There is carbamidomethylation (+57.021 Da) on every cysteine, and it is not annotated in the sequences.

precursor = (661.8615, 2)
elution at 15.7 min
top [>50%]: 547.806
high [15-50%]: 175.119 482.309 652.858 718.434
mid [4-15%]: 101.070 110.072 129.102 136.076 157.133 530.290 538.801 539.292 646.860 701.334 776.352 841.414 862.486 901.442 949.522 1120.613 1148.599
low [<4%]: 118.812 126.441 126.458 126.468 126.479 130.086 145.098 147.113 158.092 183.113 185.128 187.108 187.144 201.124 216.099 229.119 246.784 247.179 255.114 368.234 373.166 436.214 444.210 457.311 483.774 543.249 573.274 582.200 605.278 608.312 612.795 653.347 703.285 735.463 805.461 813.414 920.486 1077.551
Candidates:
1. LDQSGSPRPPIR (prob. 0.98)
Theoretical neutral mass: 1321.7102 Da; Share of listed intensity explained: 73%; Backbone bonds with an ion: 6 of 11; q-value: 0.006; Order not fixed by the main ion series: L1-D2, G5-S6, P7-R8, P9-I11
Ion assignments:
- immonium Q, 101.070
- y1-NH3, 158.092
- y1, 175.119
- a2, 201.124
- QS internal, 216.099
- b2, 229.119
- y6++, 368.234
- b4, 444.210
- y4, 482.309
- y9++, 483.774
- y10-H2O++, 538.801
- y10-NH3++, 539.292
- y10++, 547.806
- precursor-H2O++, 652.858
- precursor-NH3++, 653.347
- y6-NH3, 718.434
- y6, 735.463
- y7-NH3, 805.461
- b8, 841.414
- y8-NH3, 862.486
- y9-NH3, 949.522
- a11, 1120.613
- b11, 1148.599

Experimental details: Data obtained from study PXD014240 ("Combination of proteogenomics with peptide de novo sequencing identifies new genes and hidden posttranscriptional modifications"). Sample origin: Sordaria macrospora. The digestion used trypsin.